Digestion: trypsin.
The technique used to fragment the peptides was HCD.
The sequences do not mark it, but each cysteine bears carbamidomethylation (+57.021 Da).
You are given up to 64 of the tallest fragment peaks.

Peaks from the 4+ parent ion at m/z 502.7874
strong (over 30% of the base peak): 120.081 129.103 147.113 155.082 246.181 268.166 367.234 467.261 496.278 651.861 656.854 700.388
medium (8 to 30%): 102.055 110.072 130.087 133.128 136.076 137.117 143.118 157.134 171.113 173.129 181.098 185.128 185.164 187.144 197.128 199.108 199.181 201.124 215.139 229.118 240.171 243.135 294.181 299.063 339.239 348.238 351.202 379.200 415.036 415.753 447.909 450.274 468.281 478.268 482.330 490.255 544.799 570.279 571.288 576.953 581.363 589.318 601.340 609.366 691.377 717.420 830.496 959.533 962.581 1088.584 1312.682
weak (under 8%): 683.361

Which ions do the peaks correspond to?
147.113 → y1 +K
246.181 → y2 +V
490.255 → y4 +DE
589.318 → y5 +V
717.420 → y6 +K
830.496 → y7 +L
415.753 → y7(2+)
959.533 → y8 +E
1088.584 → y9 +E
544.799 → y9(2+)
601.340 → y10(2+) +L
651.861 → y11(2+) +T
700.388 → y12(2+) +P
467.261 → y12(3+)
155.082 → b2 +PG
268.166 → b3 +I
367.234 → b4 +V
496.278 → b5 +E
609.366 → b6 +L
129.103 → y1-H2O
130.087 → y1-NH3
691.377 → y12-H2O(2+)
478.268 → b5-H2O
240.171 → a3
339.239 → a4
468.281 → a5
581.363 → a6
143.118 → int(GI-CO)
171.113 → int(GI)
181.098 → int(PT-H2O)
187.144 → int(TL-CO)
197.128 → int(TL-H2O)
199.108 → int(PT)
201.124 → int(VE-CO)
215.139 → int(TL)
229.118 → int(VE)
243.135 → int(EL)
570.279 → int(PTLEE)
683.361 → int(PTLEEL)
102.055 → imm. E

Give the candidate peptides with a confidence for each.
PGIVELPTLEELKVDEVK 99%